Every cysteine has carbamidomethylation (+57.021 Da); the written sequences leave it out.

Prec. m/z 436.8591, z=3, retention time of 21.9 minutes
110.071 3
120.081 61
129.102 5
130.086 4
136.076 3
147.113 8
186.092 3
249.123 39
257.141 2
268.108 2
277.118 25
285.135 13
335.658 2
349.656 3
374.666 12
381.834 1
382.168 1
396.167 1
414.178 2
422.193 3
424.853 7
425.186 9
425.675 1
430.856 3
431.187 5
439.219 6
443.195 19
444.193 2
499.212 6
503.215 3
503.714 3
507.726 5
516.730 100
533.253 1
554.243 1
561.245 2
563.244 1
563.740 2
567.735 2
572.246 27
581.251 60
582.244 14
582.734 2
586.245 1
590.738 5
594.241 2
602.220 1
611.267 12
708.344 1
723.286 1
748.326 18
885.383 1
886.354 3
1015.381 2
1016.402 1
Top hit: FEFHHGDYEK, near certain, 99%
Modified residues: none
Theoretical neutral mass: 1307.5571 Da
Mass error: -1.2 ppm
Bond coverage: 8 of 9
Stretches of unproven order: Y8-E9
Peak identities:
- 516.730: y8++
- 120.081: imm. F
- 581.251: y9++
- 249.123: a2
- 572.246: y9-H2O++
- 277.118: b2
- 443.195: y7++
- 748.326: y6
- 285.135: internal FH
- 611.267: y5
- 374.666: y6++
- 147.113: y1
- 439.219: y3
- 129.102: y1-H2O
- 431.187: precursor-NH3+++
- 507.726: y8-H2O++
- 130.086: y1-NH3
- 110.071: imm. H
- 430.856: precursor-H2O+++
- 422.193: y3-NH3
- 349.656: b5++
- 136.076: imm. Y
- 414.178: internal EFH
- 561.245: b4
- 257.141: internal FH-CO
- 594.241: y5-NH3
- 533.253: a4
- 554.243: y4
- 396.167: internal EFH-H2O
- 885.383: y7

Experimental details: Sample details: run type: standard. Fragmentation was done with HCD. The peptides are synthetic standards.